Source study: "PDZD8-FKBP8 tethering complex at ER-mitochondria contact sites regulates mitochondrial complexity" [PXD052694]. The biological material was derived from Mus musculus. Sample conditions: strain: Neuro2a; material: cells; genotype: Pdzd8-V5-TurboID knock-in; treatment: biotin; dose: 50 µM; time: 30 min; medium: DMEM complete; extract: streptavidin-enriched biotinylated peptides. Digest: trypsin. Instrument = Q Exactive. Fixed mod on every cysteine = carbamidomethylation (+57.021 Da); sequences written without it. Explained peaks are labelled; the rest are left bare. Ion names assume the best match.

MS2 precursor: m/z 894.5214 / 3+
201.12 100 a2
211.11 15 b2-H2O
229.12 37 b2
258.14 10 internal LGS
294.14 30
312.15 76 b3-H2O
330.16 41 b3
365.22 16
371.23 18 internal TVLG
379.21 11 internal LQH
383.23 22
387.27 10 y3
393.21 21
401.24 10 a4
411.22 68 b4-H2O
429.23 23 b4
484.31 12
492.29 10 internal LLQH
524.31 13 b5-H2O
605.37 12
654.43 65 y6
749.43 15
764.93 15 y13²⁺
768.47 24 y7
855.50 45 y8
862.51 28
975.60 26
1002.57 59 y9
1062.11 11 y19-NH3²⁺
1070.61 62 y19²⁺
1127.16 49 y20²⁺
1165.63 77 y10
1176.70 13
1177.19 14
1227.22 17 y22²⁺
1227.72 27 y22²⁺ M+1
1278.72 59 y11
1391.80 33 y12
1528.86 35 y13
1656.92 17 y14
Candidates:
1. EVTVLGSLLLQHLLYFSNPGLVLR (firm, 99%)
Mods: none
Theoretical neutral mass: 2680.5316 Da
Precursor error: +4.0 ppm
Intensity explained: 83%
Backbone bonds with an ion: 14 of 23
From protein: Nucleolar protein 9 (Nop9, Q8BMC4)
Location: 481-504
Organism: Mus musculus
Precursor neutral mass: 2680.542 Da
Residues whose order the peaks leave open: E1-V2, G6-L10, P19-L21, V22-R24